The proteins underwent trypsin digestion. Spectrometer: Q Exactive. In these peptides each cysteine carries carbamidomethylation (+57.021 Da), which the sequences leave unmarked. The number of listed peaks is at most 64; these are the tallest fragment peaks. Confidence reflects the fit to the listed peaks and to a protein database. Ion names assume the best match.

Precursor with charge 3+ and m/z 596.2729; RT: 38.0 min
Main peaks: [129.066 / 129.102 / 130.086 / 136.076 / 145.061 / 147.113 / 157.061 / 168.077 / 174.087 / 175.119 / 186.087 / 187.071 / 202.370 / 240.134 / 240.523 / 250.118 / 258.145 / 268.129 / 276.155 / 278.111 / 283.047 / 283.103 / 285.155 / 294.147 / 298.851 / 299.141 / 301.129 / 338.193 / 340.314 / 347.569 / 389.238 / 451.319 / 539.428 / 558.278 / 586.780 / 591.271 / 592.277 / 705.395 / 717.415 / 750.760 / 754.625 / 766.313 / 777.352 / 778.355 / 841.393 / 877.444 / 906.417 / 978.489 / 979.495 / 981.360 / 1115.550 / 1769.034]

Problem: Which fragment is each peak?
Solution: y1 +K 147.11, y2 +E 276.16, y3 +I 389.24, y7 717.42, y8 +C 877.44, y9 +T 978.49, y10 +H 1115.55, y10++ 558.28, b2 +SG 145.06, y1-H2O 129.10, y1-NH3 130.09, y2-H2O 258.15, internal YH 301.13, Imm-Y 136.08

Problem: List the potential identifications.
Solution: SGSNYYHTCGGTLIEK, probability 0.99